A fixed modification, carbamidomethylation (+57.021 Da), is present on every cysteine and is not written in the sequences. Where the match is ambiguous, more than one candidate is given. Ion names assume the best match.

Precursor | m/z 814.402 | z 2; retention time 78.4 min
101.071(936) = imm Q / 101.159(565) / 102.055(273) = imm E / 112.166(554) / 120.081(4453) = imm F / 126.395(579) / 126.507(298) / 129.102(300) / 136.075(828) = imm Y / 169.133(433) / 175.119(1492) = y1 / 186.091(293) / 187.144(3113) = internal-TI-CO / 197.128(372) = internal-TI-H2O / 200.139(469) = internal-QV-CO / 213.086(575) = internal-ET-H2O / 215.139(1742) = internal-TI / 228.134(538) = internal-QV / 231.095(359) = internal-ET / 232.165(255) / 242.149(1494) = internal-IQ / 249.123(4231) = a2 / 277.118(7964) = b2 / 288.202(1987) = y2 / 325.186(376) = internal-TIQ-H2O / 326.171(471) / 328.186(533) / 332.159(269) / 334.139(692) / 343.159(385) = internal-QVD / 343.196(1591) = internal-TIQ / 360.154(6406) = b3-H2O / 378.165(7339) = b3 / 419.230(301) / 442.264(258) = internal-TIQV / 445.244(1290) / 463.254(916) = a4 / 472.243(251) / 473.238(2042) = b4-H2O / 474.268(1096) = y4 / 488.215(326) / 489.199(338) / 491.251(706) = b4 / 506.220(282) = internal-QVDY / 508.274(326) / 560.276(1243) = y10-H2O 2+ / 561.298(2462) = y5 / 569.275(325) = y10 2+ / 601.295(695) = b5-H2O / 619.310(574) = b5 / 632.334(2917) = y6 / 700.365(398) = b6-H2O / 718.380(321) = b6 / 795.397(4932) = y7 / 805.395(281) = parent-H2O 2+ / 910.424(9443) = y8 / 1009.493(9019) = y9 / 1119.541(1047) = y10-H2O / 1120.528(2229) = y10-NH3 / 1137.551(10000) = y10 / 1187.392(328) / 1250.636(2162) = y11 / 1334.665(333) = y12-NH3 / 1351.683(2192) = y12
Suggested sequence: FETIQVDYASGELR
Assignment confidence: confident, 99%
Elemental formula: C72H110N18O25 | Monoisotopic mass: 1626.7890 Da | Bonds covered: 11 of 13 | Neutral mass: 1626.789 Da | Order not shown by the fragments: F1-E2, G11-E12

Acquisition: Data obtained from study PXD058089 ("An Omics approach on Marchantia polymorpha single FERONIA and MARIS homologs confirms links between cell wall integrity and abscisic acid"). The sample originates from Marchantia polymorpha. Peptides were produced with trypsin as the protease. The instrument in this experiment was Q Exactive Plus; ions were fragmented by HCD.